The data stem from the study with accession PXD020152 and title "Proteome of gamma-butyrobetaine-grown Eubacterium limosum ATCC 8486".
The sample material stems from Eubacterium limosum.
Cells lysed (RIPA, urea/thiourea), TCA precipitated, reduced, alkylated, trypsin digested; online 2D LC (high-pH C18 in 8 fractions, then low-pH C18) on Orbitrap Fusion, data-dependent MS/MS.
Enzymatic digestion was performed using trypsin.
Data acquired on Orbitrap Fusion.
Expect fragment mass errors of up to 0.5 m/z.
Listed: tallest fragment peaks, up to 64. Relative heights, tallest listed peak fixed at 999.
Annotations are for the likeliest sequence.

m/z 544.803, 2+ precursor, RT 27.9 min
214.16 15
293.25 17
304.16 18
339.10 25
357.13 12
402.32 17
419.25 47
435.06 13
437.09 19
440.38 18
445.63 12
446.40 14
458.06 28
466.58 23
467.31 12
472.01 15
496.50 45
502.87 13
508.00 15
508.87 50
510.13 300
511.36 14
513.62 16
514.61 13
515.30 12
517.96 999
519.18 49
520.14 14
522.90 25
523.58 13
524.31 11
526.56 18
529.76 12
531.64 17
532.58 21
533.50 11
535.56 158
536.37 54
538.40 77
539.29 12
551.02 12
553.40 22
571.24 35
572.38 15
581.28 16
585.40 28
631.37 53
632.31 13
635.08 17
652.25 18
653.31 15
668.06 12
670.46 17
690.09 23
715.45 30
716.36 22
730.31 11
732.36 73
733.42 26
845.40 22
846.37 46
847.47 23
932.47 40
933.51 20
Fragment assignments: y3 419.25 | y4 517.96 | y5 631.37 | y6 732.36 | y7 845.40 | y8 932.47 | b6 571.24 | y6-NH3 715.45 | b4-H2O 339.10 | b6-H2O 553.40 | p-H2O++ 535.56 | b6 M+1 572.38 | y5 M+1 632.31 | y6 M+1 733.42 | y8 M+1 933.51
Best candidate: GVSITLVDER (high)
PTMs: none | Chemical formula: C46H81N13O17 | Monoisotopic mass: 1087.5873 Da | Bonds covered: 6 of 9 | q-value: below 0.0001 | From protein: DNA gyrase subunit B (gyrB, A0AAC9QRW3) | Protein's organism: Eubacterium limosum | Measured neutral mass: 1087.591 Da